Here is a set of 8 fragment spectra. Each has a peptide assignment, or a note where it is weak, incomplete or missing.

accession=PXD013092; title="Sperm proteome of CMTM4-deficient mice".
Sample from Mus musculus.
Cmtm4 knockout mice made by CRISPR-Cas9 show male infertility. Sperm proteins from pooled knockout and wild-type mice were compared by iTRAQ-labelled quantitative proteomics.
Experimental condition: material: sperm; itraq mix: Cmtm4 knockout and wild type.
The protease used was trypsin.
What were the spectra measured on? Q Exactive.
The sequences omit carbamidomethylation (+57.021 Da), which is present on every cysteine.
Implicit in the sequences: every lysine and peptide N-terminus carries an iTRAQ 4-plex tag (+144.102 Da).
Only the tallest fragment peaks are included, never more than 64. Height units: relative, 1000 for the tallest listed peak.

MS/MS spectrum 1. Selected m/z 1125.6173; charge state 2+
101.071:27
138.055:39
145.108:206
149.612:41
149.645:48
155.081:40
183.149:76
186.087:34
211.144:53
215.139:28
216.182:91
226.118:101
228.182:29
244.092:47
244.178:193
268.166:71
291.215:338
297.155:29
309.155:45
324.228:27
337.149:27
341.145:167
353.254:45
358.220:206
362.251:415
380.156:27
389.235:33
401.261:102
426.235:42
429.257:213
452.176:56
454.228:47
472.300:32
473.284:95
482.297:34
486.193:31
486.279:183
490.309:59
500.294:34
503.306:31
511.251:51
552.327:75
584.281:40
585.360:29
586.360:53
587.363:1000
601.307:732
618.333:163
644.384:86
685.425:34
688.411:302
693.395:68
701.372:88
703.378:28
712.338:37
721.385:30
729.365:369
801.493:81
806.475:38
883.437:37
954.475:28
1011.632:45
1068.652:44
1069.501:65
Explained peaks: 101.071 = imm. Q; 145.108 = whole tag; 155.081 = int PG; 183.149 = int PL-28; 186.087 = int NA; 211.144 = int PL; 215.139 = int IT; 216.182 = a1; 226.118 = int QP; 244.092 = int DQ; 244.178 = b1; 268.166 = int LGP; 291.215 = y1; 297.155 = int PQA; 324.228 = int PLI; 341.145 = int DQP; 358.220 = b2; 362.251 = y2; 401.261 = a3; 429.257 = b3; 454.228 = int PGADL; 472.300 = y3-18; 473.284 = y3-17; 486.279 = b4; 490.309 = y3; 511.251 = int PGADLG; 584.281 = b5-17; 587.363 = y4; 601.307 = b5; 688.411 = y5; 701.372 = a6; 712.338 = b6-17; 729.365 = b6; 801.493 = y6; 883.437 = b8; 954.475 = b9; 1011.632 = y8; 1068.652 = y9; 1069.501 = b10
Call: VNAGDQPGADLGPLITPQAK
Estimated probability: 99%
Cleavages seen: 17 of 19; Protein's organism: Mus musculus

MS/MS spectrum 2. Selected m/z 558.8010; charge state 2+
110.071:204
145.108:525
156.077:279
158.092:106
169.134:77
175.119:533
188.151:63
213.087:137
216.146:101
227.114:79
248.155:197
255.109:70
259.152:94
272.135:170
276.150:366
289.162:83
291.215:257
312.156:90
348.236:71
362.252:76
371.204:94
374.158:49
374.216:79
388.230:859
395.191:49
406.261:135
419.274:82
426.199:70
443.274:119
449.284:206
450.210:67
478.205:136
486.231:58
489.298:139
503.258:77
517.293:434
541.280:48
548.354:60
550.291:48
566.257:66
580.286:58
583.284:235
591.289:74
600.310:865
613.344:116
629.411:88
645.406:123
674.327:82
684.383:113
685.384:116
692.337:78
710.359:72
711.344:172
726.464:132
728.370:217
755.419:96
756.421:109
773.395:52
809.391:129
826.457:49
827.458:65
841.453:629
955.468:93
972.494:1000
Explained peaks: 145.108 = whole tag; 158.092 = y1-17; 175.119 = y1; 213.087 = int PD; 248.155 = a1; 272.135 = y2-17; 276.150 = b1; 289.162 = y2; 312.156 = int PDV; 371.204 = y3-17; 388.230 = y3; 426.199 = int PDVN; 486.231 = y4-17; 489.298 = a3; 503.258 = y4; 517.293 = b3; 550.291 = p-17^2; 583.284 = y5-17; 600.310 = y5; 710.359 = y6-18; 711.344 = y6-17; 728.370 = y6; 841.453 = y7
Call: MLQPDVNR
Estimated probability: 99%
Cleavages seen: 7 of 7; Protein's organism: Mus musculus

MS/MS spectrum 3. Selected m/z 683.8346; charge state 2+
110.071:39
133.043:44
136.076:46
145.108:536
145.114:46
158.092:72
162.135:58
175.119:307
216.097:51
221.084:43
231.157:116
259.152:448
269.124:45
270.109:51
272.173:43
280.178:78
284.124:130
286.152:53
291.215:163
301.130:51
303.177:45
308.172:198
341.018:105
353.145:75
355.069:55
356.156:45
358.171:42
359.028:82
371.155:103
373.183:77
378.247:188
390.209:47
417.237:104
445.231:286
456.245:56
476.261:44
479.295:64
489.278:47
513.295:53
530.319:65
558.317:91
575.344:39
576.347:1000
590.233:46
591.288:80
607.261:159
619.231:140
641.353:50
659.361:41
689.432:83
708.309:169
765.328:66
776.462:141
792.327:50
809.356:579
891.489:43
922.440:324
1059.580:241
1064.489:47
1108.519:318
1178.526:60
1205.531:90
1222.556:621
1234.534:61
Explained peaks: 133.043 = imm. C(cam); 145.108 = whole tag; 158.092 = y1-17; 175.119 = y1; 231.157 = a1; 259.152 = b1; 286.152 = y2-17; 303.177 = y2; 373.183 = y3-17; 390.209 = y3; 417.237 = a2; 445.231 = b2; 530.319 = a3; 558.317 = b3; 590.233 = y5-17; 607.261 = y5; 641.353 = b4-18; 659.361 = b4; 708.309 = y6; 792.327 = y7-17; 809.356 = y7; 922.440 = y8; 1064.489 = b8; 1108.519 = y9
Call: NWITTGCSQR
Estimated probability: 99%
Cleavages seen: 8 of 9

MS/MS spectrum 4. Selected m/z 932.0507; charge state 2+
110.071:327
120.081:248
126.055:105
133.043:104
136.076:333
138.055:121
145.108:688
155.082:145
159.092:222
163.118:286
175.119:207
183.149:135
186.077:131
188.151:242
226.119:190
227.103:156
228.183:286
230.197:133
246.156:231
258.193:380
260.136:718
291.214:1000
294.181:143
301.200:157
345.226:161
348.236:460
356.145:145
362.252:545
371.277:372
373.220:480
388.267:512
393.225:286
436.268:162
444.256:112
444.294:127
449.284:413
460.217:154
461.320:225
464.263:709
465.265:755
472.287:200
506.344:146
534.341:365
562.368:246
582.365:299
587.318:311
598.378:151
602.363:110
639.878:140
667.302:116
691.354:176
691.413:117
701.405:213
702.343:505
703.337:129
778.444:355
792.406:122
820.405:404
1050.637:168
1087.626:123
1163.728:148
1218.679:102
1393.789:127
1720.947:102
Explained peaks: 110.071 = imm. H; 120.081 = imm. F; 136.076 = imm. Y; 145.108 = whole tag; 230.197 = a1; 258.193 = b1; 291.214 = y1; 345.226 = y2-17; 362.252 = y2; 371.277 = b2; 444.294 = y3-17; 461.320 = y3; 464.263 = y7-18^2; 506.344 = a3; 534.341 = b3; 598.378 = y4
Call: IIYIATVEAFHVAK
Estimated probability: 99%
Cleavages seen: 7 of 13; Protein's organism: Mus musculus

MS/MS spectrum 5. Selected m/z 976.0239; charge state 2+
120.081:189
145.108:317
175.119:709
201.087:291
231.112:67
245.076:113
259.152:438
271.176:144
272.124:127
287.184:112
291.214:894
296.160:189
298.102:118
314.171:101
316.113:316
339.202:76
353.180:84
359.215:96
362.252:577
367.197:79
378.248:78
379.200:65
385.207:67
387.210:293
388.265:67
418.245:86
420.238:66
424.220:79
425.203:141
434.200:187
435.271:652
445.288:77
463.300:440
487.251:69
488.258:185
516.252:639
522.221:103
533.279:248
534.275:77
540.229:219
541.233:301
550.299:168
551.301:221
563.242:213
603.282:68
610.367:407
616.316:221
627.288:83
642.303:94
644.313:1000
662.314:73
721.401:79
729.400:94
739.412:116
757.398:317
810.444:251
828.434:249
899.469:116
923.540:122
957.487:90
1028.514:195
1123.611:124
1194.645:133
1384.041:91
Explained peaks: 120.081 = imm. F; 145.108 = whole tag; 201.087 = int AE; 259.152 = b1; 272.124 = int AAE; 291.214 = y1; 296.160 = int AEL-18; 314.171 = int AEL; 359.215 = a2; 362.252 = y2; 385.207 = int LAAE; 387.210 = b2; 445.288 = y3-18; 463.300 = y3; 488.258 = a3; 516.252 = b3; 610.367 = y4; 616.316 = a4; 627.288 = b4-17; 644.313 = b4; 721.401 = y5-18; 729.400 = a5; 739.412 = y5; 757.398 = b5; 810.444 = y6; 828.434 = b6; 899.469 = b7; 923.540 = y7; 1028.514 = b8; 1123.611 = y9; 1194.645 = y10
Call: NQEQLAAELAEFTAK
Estimated probability: 99%
Cleavages seen: 14 of 14; Protein's organism: Mus musculus

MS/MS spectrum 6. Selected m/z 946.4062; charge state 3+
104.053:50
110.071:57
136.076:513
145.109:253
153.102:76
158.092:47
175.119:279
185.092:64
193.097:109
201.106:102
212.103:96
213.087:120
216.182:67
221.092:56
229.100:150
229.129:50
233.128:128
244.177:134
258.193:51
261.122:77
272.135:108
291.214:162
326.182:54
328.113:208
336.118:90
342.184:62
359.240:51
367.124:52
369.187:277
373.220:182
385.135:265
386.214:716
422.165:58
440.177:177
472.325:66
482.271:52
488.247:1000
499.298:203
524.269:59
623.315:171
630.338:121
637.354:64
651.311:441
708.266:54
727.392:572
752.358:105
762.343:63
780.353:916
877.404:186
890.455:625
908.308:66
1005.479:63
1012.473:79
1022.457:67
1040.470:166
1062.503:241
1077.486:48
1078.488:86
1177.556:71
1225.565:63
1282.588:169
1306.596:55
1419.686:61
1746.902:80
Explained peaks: 104.053 = imm. M; 136.076 = imm. Y; 145.109 = whole tag; 158.092 = y1-17; 175.119 = y1; 185.092 = int PD-28; 193.097 = int GY-28; 201.106 = int PM-28; 212.103 = int PN; 213.087 = int PD; 216.182 = a1; 221.092 = int GY; 229.100 = int PM; 233.128 = int PY-28; 244.177 = b1; 261.122 = int PY; 272.135 = y2-17; 328.113 = int PDD; 336.118 = int YGD; 342.184 = int PML; 369.187 = y3-17; 373.220 = b2; 385.135 = int PDDG; 386.214 = y3; 482.271 = y4-17; 488.247 = b3; 499.298 = y4; 623.315 = a4; 630.338 = y5; 651.311 = b4; 727.392 = y6; 752.358 = a5; 762.343 = b5-18; 780.353 = b5; 877.404 = b6; 890.455 = y7; 1005.479 = y8; 1012.473 = a7; 1022.457 = b7-18; 1040.470 = b7; 1062.503 = y9; 1225.565 = y10; 1282.588 = y11
Call: VEDYEPYPDDGMGYGDYPMLPNR
Estimated probability: 99%
Cleavages seen: 17 of 22

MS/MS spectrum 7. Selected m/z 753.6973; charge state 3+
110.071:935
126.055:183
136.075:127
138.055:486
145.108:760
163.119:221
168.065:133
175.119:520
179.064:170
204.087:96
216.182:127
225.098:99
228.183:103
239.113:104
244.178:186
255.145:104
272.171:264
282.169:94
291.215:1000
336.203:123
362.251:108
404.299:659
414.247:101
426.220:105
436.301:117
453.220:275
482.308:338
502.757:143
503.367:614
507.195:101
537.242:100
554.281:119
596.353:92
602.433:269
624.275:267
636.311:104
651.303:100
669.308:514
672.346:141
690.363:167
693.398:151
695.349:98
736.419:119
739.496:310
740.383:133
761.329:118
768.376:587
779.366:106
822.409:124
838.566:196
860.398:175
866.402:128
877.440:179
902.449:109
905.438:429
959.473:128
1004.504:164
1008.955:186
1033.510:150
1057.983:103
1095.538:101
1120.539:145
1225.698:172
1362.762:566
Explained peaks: 110.071 = imm. H; 136.075 = imm. Y; 145.108 = whole tag; 175.119 = y1; 216.182 = a1; 244.178 = b1; 255.145 = y2-17; 272.171 = y2; 779.366 = b6-18; 866.402 = b7-18; 1033.510 = y9-17; 1120.539 = y10-17
Call: VYSSESSTHSGTSFTERPR
Estimated probability: 60%
Other possibilities: other [40%]

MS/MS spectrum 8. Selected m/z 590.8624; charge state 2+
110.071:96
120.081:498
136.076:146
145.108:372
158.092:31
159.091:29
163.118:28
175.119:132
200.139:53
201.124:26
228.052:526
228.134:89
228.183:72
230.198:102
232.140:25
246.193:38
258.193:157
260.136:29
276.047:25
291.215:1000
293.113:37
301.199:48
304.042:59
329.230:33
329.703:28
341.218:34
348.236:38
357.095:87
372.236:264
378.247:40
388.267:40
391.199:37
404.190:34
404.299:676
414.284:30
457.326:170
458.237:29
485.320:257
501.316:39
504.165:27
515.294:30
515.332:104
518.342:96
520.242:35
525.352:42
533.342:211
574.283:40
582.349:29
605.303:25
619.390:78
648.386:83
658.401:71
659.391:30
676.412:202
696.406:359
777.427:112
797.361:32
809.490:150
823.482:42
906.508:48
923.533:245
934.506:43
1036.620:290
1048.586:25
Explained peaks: 136.076 = imm. Y; 145.108 = whole tag; 200.139 = int NL-28; 228.134 = int NL; 230.198 = a1; 258.193 = b1; 291.215 = y1; 293.113 = int YE; 372.236 = b2; 391.199 = int NLY; 404.299 = y2; 457.326 = a3; 485.320 = b3; 515.332 = y3-18; 520.242 = int NLYE; 533.342 = y3; 582.349 = p-17^2; 648.386 = b4; 696.406 = y4; 777.427 = b5; 809.490 = y5; 906.508 = y6-17; 923.533 = y6
Call: LNLYELK
Estimated probability: 99%
Cleavages seen: 6 of 6; Protein's organism: Mus musculus